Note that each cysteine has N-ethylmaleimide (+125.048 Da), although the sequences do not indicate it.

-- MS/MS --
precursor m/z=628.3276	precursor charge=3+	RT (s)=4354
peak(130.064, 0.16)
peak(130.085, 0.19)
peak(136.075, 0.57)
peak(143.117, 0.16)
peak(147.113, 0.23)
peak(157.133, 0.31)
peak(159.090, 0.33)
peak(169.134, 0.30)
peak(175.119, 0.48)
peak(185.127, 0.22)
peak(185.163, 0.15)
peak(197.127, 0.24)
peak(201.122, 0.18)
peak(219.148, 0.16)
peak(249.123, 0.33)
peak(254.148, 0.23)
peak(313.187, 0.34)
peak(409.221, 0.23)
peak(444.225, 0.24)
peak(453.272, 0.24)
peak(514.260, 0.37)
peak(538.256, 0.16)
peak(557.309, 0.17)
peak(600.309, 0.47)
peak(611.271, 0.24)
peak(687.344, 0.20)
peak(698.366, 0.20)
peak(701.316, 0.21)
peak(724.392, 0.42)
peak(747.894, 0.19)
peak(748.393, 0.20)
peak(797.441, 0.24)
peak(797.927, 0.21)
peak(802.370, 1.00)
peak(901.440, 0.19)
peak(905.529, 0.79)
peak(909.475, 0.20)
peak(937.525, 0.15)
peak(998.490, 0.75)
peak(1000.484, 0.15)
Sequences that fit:
#1 ALQMILSQPVTYEAYR - 99%
Elemental formula: C85H135N21O25S | Theoretical neutral mass: 1881.9659 Da | Precursor mass error: -2.6 ppm | Share of listed intensity explained: 47% | Bond coverage: 11 of 15 | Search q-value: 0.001 | Residues whose order the peaks leave open: A1-L2, L6-Q8, A14-Y15
What each peak is:
imm(Y): 136.075
a2: 157.133
int(PV-CO): 169.134
y1: 175.119
b2: 185.127
int(PV): 197.127
int(LS): 201.122
b3: 313.187
y3: 409.221
b4: 444.225
y4: 538.256
b5: 557.309
y5: 701.316
y6: 802.370
y7: 901.440
y8: 998.490

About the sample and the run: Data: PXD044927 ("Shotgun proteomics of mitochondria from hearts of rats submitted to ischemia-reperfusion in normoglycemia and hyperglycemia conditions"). Sample origin: Rattus norvegicus. Conditions of this sample: material: cardiac mitochondria; treatment: ex vivo ischemia-reperfusion; medium: hyperglycemic Krebs-Henseleit buffer. Peptides were generated by digestion with trypsin. The experiment used Q Exactive HF as its mass spectrometer.